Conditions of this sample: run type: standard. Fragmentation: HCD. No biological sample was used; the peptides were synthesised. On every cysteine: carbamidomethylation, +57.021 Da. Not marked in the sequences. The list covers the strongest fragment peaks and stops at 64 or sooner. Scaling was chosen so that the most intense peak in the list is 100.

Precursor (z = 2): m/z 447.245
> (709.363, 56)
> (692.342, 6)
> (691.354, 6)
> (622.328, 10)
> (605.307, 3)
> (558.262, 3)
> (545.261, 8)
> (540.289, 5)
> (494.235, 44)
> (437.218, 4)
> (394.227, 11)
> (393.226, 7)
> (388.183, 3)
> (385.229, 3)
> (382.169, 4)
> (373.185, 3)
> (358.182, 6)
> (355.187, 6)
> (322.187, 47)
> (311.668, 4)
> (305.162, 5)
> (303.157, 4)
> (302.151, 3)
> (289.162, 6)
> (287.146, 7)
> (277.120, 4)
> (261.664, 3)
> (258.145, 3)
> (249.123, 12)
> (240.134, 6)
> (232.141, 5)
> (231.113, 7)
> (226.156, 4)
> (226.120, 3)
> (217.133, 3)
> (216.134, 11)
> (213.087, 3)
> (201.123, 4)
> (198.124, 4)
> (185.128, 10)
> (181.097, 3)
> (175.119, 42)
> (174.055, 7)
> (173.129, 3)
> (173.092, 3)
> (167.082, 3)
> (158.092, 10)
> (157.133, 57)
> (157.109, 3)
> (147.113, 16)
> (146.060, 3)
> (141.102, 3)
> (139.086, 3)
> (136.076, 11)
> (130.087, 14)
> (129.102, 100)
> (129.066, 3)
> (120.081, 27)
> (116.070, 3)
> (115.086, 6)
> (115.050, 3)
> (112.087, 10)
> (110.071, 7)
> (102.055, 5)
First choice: AISKGDFR
Match confidence: confident
Modified residues: none
Elemental formula: C39H64N12O12
Calculated mass: 892.4767 Da
Matched intensity: 55%
Backbone bonds with an ion: 6 of 7
Measured neutral mass: 892.475 Da
Order not shown by the fragments: A1-I2
Annotated peaks: immonium R-NH3 112.087, immonium F 120.081, y1-H2O 157.109, a2 157.133, y1-NH3 158.092, internal IS-CO 173.129, y1 175.119, b2 185.128, internal SK-H2O 198.124, internal IS 201.123, internal SK 216.134, y5-NH3²⁺ 303.157, y2-NH3 305.162, y5²⁺ 311.668, y2 322.187, y6²⁺ 355.187, internal SKGD 388.183, y3 437.218, y4 494.235, y5-NH3 605.307, y5 622.328, y6-H2O 691.354, y6-NH3 692.342, y6 709.363